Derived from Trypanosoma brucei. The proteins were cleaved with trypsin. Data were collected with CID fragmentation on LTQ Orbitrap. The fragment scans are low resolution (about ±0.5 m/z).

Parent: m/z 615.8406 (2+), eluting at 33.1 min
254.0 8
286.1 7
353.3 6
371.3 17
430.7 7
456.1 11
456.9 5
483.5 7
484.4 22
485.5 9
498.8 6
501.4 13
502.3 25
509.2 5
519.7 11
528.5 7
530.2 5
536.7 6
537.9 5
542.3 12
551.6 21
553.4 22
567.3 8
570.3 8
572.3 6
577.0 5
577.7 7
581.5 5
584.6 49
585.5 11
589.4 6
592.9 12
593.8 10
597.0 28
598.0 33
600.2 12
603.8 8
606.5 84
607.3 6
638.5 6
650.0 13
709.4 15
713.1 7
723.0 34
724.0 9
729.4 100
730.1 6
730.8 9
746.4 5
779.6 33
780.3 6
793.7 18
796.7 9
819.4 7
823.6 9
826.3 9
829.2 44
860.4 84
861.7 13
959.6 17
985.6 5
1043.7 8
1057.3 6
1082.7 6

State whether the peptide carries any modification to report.
The answer is no.

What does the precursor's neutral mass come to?
1229.667 Da, from (m/z − 1.00728) × 2.

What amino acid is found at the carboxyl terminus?
Arginine, written R.

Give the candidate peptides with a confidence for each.
GTLVMPVQMVR
Match confidence: very strong, 99%

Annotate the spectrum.
m/z 729.4: y6
m/z 860.4: y7
m/z 430.7: y7(2+)
m/z 959.6: y8
m/z 371.3: b4
m/z 502.3: b5
m/z 353.3: b4-H2O
m/z 484.4: b5-H2O
m/z 606.5: prec-H2O(2+)
m/z 485.5: b5-H2O 13C

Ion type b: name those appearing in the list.
b4 and b5.

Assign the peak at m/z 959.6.
mz=959.6; ion=y8; description=the last 8 residues (VMPVQMVR), charge 1+

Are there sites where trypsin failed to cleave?
No missed cleavages.

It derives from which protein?
Trans-sialidase, putative (30J2.90, Q585U3), residues 208 to 218.